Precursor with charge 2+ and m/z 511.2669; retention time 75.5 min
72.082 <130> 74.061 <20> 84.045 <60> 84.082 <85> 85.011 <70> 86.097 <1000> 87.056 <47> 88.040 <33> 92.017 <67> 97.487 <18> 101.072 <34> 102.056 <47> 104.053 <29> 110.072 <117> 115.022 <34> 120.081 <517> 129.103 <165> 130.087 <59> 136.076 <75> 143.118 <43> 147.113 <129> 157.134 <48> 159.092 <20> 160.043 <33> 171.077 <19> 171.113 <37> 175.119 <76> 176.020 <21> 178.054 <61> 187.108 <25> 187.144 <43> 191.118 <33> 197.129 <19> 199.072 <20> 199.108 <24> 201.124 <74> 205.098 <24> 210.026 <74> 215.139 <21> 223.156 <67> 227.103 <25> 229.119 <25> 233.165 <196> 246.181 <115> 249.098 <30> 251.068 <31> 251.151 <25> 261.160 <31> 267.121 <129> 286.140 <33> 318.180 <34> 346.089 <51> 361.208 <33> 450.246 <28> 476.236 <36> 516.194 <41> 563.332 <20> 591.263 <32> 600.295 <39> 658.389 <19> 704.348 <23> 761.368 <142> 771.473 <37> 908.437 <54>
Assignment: IFGLDDDVK, 99%
Elemental formula: C46H72N10O16
Monoisotopic mass: 1020.5128 Da
Mass error: +6.3 ppm
Bond coverage: 8 of 8
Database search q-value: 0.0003
Precursor neutral mass: 1020.519 Da
Residues whose order the peaks leave open: none
Fragment matches: 147.113 [y1], 246.181 [y2], 361.208 [y3], 476.236 [y4], 591.263 [y5], 704.348 [y6], 761.368 [y7], 908.437 [y8], 261.160 [b2], 318.180 [b3], 129.103 [y1-H2O], 130.087 [y1-NH3], 233.165 [a2], 143.118 [internal GL-CO], 171.113 [internal GL], 201.124 [internal LD-CO], 205.098 [internal FG], 229.119 [internal LD], 286.140 [internal GLD], 346.089 [internal DDD], 72.082 [Imm-V], 84.082 [Imm-K-NH3], 86.097 [Imm-L/I], 88.040 [Imm-D], 120.081 [Imm-F]

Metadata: The sample: organism: Montipora capitata; material: coral tissue and skeletal matrix. The protease used was trypsin. How were the spectra acquired? On Q Exactive, using HCD.